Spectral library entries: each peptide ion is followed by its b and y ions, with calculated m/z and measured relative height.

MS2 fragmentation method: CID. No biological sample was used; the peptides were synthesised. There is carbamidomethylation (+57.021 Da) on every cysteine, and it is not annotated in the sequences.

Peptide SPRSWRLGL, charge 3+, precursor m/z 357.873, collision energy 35
492.791 ... 100 y8^2
470.759 ... 84 b8^2
385.706 ... 35 b6^2
444.264 ... 33 y7^2
442.248 ... 17 b7^2
458.309 ... 14 y4
132.102 ... 9 y1
302.207 ... 9 y3
189.123 ... 7 y2
307.656 ... 6 b5^2
171.100 ... 4 b3^2
322.698 ... 4 y5^2
428.225 ... 4 b4
185.092 ... 2 b2
341.193 ... 2 b3
366.214 ... 2 y6^2
644.388 ... 1 y5

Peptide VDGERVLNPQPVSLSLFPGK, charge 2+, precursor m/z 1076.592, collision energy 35
969.544 ... 100 y18^2
1851.996 ... 65 b17
1044.609 ... 60 y10
883.463 ... 46 b8
1108.575 ... 44 b10
1269.720 ... 35 y12
1304.696 ... 31 b12
1704.928 ... 26 b16
769.420 ... 21 b7
1504.812 ... 17 b14
848.488 ... 16 y8
448.255 ... 15 y4
1591.844 ... 13 b15
1391.728 ... 11 b13
926.502 ... 10 b17^2
1383.763 ... 10 y13
648.372 ... 9 y6
1595.916 ... 9 y15
761.456 ... 7 y7
876.512 ... 7 y16^2
656.336 ... 6 b6
796.426 ... 6 b15^2
301.187 ... 5 y3
980.516 ... 5 b9
557.268 ... 4 b5
1027.057 ... 4 y19^2
1496.847 ... 4 y14
561.340 ... 3 y5
941.033 ... 3 y17^2
1172.667 ... 3 y11
1205.627 ... 3 b11
603.317 ... 2 b11^2
652.852 ... 2 b12^2
692.385 ... 2 y13^2
696.367 ... 2 b13^2
748.927 ... 2 y14^2
752.910 ... 2 b14^2
852.968 ... 2 b16^2
947.556 ... 2 y9
1003.539 ... 2 b19^2
798.461 ... 1 y15^2
975.028 ... 1 b18^2

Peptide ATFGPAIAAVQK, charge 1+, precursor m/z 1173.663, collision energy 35
854.509 ... 100 y9
516.314 ... 85 y5
899.499 ... 75 b10
1001.578 ... 67 y10
797.488 ... 52 y8
1027.557 ... 46 b11
445.277 ... 43 y4
629.398 ... 39 y6
800.430 ... 39 b9
658.356 ... 33 b7
729.393 ... 33 b8
545.272 ... 13 b6
474.235 ... 8 b5
700.435 ... 7 y7
1102.625 ... 7 y11
374.240 ... 3 y3
377.182 ... 3 b4

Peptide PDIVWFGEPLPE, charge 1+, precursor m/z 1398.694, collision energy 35
1154.588 ... 100 b10
944.451 ... 97 b8
758.387 ... 30 b6
974.462 ... 23 y8
788.383 ... 13 y7
1251.641 ... 10 b11
611.319 ... 8 b5
1041.504 ... 8 b9
815.409 ... 6 b7
641.314 ... 3 y6
425.239 ... 2 b4
455.250 ... 2 y4
584.293 ... 2 y5
1073.530 ... 2 y9
1186.614 ... 1 y10

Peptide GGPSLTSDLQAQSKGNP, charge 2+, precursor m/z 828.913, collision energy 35
771.381 ... 100 b16^2
714.360 ... 7 b15^2
701.358 ... 5 y7
1155.564 ... 5 b12
956.468 ... 4 b10
1245.607 ... 4 y12
502.262 ... 3 y5
715.326 ... 3 b8
942.500 ... 3 y9
1027.505 ... 3 b11
1144.559 ... 3 y11
415.230 ... 2 y4
630.321 ... 2 y6
1057.527 ... 2 y10
1242.596 ... 2 b13
1370.691 ... 2 b14
1427.713 ... 2 b15
412.219 ... 1 b5
513.267 ... 1 b6

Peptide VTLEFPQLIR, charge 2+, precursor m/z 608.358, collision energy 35
626.398 ... 100 y5
508.300 ... 83 y8^2
773.467 ... 51 y6
443.250 ... 37 b4
590.318 ... 32 b5
902.509 ... 18 y7
288.203 ... 11 y2
201.123 ... 9 b2
387.237 ... 9 y6^2
1015.594 ... 8 y8
401.287 ... 7 y3
529.346 ... 6 y4
175.119 ... 3 y1
314.207 ... 3 b3
1041.598 ... 3 b9
687.371 ... 2 b6
815.430 ... 2 b7
928.514 ... 2 b8

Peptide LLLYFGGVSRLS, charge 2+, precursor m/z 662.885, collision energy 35
553.821 ... 100 b10^2
822.447 ... 55 y8
675.378 ... 50 y7
610.364 ... 36 b11^2
985.510 ... 33 y9
1106.636 ... 27 b10
462.267 ... 24 y4
1098.594 ... 23 y10
863.503 ... 17 b8
618.357 ... 16 y6
606.343 ... 15 y11^2
340.259 ... 12 b3
650.391 ... 12 b5
227.175 ... 11 b2
375.235 ... 11 y3
503.323 ... 11 b4
549.801 ... 11 y10^2
561.336 ... 8 y5
950.535 ... 8 b9
707.413 ... 7 b6
219.134 ... 4 y2
764.434 ... 4 b7
493.259 ... 2 y9^2
411.727 ... 1 y8^2

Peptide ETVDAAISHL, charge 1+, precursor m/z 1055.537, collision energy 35
924.442 ... 100 b9
611.351 ... 45 y6
356.193 ... 32 y3
469.277 ... 23 y4
540.314 ... 17 y5
726.378 ... 16 y7
700.351 ... 12 b7
787.383 ... 10 b8
926.494 ... 10 y9
825.446 ... 9 y8
587.267 ... 7 b6
445.193 ... 1 b4

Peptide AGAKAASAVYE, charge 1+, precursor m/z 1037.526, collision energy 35
727.410 ... 100 b9
890.473 ... 82 b10
628.341 ... 25 b8
470.272 ... 12 b6
557.304 ... 9 b7
838.430 ... 5 y8
399.235 ... 3 b5
909.468 ... 3 y9
328.198 ... 2 b4
710.336 ... 2 y7

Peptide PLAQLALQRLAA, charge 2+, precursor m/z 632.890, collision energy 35
552.848 ... 100 b10^2
588.367 ... 89 b11^2
496.306 ... 40 b9^2
594.361 ... 29 b6
558.336 ... 26 y5
742.457 ... 24 y7
671.420 ... 18 y6
523.324 ... 15 b5
855.541 ... 15 y8
1054.637 ... 15 y10
430.277 ... 13 y4
410.240 ... 11 b4
707.445 ... 11 b7
835.504 ... 9 b8
983.600 ... 7 y9
282.181 ... 6 b3
991.605 ... 6 b9
211.144 ... 5 b2
527.822 ... 3 y10^2
584.364 ... 2 y11^2
274.176 ... 1 y3
428.274 ... 1 y8^2
492.303 ... 1 y9^2
1167.721 ... 1 y11

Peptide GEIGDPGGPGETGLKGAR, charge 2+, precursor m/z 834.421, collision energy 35
598.823 ... 100 y13^2
1196.638 ... 15 y13
741.389 ... 7 y16^2
521.786 ... 5 y11^2
702.426 ... 5 y7
985.543 ... 5 y10
303.178 ... 2 y3
472.204 ... 2 b5
493.275 ... 2 y10^2
550.296 ... 2 y12^2
601.378 ... 2 y6
683.299 ... 2 b8
684.847 ... 2 y15^2
1042.564 ... 2 y11
1099.585 ... 2 y12
966.416 ... 1 b11

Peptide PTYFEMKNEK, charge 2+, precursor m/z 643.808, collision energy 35
925.445 ... 100 y7
1088.508 ... 100 y8
544.758 ... 95 y8^2
595.282 ... 64 y9^2
778.376 ... 64 y6
390.198 ... 36 y3
1140.503 ... 36 b9
518.293 ... 27 y4
897.417 ... 23 b7
1189.556 ... 23 y9
362.171 ... 18 b3
509.239 ... 18 b4
649.334 ... 18 y5
769.323 ... 18 b6
199.108 ... 14 b2
389.692 ... 14 y6^2
463.226 ... 14 y7^2
570.755 ... 14 b9^2
1011.460 ... 9 b8
276.155 ... 5 y2
638.282 ... 5 b5